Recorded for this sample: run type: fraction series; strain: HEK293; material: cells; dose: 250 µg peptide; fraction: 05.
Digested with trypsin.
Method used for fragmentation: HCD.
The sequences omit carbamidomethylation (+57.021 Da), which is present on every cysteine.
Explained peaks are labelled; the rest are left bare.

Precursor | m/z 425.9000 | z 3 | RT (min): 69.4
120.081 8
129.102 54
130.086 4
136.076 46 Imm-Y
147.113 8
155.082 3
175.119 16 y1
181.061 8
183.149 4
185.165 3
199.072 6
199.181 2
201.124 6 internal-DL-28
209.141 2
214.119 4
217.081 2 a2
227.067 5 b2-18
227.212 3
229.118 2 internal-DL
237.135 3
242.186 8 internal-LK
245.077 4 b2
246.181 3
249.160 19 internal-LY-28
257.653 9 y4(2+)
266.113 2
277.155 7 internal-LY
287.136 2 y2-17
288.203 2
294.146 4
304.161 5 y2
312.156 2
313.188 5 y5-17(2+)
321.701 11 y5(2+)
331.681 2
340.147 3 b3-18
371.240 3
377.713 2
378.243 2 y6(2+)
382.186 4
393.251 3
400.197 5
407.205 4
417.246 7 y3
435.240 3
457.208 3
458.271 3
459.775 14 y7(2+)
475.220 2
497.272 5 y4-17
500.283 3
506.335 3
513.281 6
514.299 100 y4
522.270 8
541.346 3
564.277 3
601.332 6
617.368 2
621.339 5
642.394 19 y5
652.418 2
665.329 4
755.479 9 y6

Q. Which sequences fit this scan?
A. EDLYLKPIQ[Deamidated]R (0.90)